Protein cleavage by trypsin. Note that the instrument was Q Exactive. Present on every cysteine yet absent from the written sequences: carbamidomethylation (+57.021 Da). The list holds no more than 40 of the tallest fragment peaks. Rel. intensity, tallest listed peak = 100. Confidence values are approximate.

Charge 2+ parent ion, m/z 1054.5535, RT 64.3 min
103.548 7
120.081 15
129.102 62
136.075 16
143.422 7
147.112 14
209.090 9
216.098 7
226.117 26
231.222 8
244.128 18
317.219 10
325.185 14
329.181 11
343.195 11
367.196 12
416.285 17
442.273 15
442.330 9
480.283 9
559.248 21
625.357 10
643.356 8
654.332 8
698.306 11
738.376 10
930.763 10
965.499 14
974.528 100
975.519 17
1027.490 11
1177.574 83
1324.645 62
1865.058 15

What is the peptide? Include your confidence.
DKVNTLIFPDLNSGNIGYK
Chance of being right: 0.99
Lower-ranked matches: nothing close

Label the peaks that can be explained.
[(1177.574, "y11"), (129.102, "y1-H2O"), (1324.645, "y12"), (226.117, "b2-H2O"), (244.128, "b2"), (136.075, "immonium Y"), (120.081, "immonium F"), (325.185, "b3-H2O"), (965.499, "y9"), (147.112, "y1"), (367.196, "y3"), (329.181, "NTL internal"), (343.195, "b3"), (738.376, "y7"), (480.283, "y4"), (216.098, "NT internal")]